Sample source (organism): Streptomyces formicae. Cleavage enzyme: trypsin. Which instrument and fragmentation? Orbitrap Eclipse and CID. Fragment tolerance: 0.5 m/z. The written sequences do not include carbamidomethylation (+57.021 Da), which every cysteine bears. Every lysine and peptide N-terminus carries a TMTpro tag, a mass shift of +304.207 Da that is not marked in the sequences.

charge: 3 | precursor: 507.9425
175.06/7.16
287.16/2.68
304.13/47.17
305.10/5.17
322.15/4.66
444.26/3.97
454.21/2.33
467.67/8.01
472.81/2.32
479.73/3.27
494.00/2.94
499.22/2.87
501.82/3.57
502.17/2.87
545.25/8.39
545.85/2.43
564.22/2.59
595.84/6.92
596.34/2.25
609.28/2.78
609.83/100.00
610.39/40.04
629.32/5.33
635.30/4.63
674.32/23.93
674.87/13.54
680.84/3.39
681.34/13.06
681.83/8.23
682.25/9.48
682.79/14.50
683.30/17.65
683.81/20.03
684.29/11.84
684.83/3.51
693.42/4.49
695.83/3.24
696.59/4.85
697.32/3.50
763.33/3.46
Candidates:
1) RGQIQAMEER: secure
Monoisotopic mass: 1520.8054 Da
Mass error: +0.2 ppm
Explained intensity: 48%
From protein: Elongation factor G (fusA, A0ABY3WDV1)
Protein positions: 642-651
Protein's organism: Streptomyces formicae
Measured neutral mass: 1520.806 Da
Order taken from the database: R1-I4
Peak assignments:
- 175.06: y1
- 304.13: y2
- 564.22: y4
- 635.30: y5
- 763.33: y6
- 444.26: b5(2+)
- 479.73: b6(2+)
- 545.25: b7(2+)
- 609.83: b8(2+)
- 674.32: b9(2+)
- 629.32: b3-NH3